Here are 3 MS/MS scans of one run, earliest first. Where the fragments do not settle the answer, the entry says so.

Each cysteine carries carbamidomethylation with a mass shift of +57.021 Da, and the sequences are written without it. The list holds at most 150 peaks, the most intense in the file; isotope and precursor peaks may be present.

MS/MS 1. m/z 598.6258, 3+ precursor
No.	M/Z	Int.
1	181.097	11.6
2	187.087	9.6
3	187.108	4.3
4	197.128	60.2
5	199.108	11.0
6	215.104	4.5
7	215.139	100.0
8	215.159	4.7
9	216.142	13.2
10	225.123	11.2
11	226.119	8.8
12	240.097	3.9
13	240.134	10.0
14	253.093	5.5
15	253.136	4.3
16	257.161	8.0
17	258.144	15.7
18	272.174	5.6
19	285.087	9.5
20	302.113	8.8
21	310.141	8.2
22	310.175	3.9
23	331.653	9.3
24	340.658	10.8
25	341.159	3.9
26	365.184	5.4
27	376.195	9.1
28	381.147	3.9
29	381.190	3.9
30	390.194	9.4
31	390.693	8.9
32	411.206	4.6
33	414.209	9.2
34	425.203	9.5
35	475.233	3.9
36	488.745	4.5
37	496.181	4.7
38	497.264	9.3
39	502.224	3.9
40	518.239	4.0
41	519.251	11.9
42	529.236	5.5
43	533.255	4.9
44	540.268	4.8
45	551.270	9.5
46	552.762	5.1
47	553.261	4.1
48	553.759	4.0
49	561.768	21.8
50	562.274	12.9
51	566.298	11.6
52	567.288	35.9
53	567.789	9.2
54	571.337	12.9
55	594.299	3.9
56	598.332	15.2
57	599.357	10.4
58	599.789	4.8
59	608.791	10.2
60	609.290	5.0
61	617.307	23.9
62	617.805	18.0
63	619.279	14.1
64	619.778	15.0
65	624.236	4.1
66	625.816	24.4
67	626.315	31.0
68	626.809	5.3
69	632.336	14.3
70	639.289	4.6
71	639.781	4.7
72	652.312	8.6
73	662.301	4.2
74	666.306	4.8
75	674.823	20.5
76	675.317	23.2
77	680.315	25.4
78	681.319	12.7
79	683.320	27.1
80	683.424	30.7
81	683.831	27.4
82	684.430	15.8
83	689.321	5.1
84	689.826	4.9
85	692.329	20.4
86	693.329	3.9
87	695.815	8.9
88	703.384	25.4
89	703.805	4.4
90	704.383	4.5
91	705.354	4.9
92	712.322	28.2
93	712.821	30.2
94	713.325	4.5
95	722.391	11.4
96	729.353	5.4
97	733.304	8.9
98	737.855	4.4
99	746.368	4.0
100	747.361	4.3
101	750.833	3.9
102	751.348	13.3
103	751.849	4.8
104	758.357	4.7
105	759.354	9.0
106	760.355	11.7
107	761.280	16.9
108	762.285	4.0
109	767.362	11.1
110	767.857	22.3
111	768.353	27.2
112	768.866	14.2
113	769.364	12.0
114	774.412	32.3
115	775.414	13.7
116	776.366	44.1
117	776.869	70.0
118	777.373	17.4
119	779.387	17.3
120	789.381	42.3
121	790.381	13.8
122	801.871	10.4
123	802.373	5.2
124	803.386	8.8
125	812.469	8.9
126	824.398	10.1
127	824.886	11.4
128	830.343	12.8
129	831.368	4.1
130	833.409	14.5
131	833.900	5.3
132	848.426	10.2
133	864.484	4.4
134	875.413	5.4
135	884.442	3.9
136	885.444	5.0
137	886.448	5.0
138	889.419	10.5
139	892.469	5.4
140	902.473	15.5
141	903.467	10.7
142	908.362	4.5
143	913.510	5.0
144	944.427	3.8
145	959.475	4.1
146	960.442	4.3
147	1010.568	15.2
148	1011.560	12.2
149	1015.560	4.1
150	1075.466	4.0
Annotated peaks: 215.14 a2, 216.14 a2 isotope, 225.12 b2-18, 257.16 y2-18, 258.14 y2-17, 411.21 b3-18, 414.21 QER internal, 488.75 y7-17^2+, 497.26 y7^2+, 529.24 DQER internal, 566.30 y4, 617.31 y9-17^2+, 617.81 y9-17^2+ isotope, 625.82 y9^2+, 626.32 y9^2+ isotope, 674.82 y10-17^2+, 683.32 y10^2+, 705.35 y5-17, 722.39 y5, 751.35 b11-18^2+, 751.85 b11-18^2+ isotope, 760.36 b11^2+, 767.36 y11-18^2+, 767.86 y11-17^2+, 768.35 y11-17^2+ isotope, 776.37 y11^2+, 776.87 y11^2+ isotope, 777.37 y11^2+ 2nd isotope, 824.40 y12-17^2+
Putative peptide: ELWDQERDRYQQK, 95%
Mods: none; Calculated mass: 1792.8493 Da; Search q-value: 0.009; From protein: C2 domain-containing protein (LMXM_33_2540, E9B545)

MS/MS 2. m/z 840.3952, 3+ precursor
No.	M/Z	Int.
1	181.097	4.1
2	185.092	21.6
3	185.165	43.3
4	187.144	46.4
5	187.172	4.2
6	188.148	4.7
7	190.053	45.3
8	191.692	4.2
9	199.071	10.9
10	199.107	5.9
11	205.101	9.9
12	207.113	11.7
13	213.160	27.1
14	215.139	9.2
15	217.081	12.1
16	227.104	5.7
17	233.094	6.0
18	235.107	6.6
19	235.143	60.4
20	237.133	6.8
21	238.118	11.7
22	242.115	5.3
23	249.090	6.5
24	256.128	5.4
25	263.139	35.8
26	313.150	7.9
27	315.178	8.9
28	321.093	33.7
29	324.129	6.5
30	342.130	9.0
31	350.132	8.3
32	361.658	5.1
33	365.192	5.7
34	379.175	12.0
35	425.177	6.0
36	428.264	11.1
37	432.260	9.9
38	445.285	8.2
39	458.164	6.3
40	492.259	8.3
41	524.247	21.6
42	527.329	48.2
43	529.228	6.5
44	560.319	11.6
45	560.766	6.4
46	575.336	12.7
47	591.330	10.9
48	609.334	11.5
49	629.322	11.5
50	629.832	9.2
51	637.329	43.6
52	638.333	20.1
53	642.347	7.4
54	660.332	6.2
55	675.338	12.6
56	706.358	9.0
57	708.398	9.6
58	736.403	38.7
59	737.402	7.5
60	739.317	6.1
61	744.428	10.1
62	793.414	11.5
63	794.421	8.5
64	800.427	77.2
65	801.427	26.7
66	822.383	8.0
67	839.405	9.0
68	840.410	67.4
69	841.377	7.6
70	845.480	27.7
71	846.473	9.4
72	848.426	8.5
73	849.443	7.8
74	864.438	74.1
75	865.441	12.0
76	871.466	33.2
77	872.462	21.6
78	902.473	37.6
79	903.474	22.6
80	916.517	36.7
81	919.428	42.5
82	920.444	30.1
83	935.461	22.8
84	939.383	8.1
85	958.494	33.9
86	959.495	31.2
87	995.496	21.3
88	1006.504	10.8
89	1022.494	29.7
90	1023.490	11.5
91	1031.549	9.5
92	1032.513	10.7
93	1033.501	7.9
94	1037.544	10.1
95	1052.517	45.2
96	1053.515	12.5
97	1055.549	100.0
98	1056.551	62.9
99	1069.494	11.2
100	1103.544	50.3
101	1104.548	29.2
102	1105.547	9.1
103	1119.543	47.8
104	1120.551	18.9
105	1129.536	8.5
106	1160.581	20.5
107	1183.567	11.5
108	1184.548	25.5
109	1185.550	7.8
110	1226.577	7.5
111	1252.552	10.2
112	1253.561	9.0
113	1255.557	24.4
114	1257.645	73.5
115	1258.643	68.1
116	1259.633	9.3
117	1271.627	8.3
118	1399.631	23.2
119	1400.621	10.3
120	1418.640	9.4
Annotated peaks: -
Putative peptide: unknown

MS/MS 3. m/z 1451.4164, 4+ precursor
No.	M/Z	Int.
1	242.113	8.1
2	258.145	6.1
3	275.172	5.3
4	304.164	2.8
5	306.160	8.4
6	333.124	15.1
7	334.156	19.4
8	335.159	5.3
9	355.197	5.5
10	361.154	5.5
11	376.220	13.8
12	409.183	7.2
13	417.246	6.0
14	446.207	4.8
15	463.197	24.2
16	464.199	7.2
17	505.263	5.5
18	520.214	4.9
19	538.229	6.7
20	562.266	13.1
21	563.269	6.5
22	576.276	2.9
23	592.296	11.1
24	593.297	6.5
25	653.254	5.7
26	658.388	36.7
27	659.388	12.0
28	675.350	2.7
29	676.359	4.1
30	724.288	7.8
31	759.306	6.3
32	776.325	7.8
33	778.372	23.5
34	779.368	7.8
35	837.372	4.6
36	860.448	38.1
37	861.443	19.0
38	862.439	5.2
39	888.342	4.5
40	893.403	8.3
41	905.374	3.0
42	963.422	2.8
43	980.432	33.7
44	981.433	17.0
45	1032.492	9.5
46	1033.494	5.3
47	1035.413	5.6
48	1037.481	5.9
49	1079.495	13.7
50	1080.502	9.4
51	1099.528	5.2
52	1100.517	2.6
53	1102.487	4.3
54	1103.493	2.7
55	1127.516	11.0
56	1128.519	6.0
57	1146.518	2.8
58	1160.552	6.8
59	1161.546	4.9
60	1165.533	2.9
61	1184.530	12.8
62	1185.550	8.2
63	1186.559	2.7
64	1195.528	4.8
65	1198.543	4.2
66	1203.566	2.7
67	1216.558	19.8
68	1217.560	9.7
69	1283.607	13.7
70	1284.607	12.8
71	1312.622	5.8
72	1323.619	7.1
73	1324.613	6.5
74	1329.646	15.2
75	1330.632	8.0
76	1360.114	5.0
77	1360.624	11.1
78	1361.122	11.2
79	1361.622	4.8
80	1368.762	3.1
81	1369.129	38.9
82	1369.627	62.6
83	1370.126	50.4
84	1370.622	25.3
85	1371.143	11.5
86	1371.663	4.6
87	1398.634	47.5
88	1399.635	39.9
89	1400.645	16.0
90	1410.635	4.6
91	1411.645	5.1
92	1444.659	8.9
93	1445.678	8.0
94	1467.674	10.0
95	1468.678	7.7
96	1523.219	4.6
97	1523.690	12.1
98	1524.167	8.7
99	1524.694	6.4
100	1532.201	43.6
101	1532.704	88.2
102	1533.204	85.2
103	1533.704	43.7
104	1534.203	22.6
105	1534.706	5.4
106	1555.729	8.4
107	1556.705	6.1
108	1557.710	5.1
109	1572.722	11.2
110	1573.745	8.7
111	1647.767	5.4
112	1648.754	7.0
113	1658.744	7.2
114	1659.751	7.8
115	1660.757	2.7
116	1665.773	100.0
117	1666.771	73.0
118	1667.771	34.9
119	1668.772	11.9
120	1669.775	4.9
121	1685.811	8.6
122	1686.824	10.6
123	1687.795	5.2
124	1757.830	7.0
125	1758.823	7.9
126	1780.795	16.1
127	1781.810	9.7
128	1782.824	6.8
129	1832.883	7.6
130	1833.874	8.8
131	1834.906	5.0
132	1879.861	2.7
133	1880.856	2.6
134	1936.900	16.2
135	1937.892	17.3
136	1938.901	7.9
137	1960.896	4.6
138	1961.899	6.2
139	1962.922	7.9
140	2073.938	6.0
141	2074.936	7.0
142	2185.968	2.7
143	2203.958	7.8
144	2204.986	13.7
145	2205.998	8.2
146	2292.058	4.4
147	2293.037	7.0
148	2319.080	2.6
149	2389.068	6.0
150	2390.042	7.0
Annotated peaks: -
Putative peptide: unknown

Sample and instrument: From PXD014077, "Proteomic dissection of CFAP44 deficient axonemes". This sample is of Leishmania mexicana MHOM/GT/2001/U1103 origin. Proteolysis: trypsin. The instrument in this experiment was Q Exactive; ions were fragmented by HCD.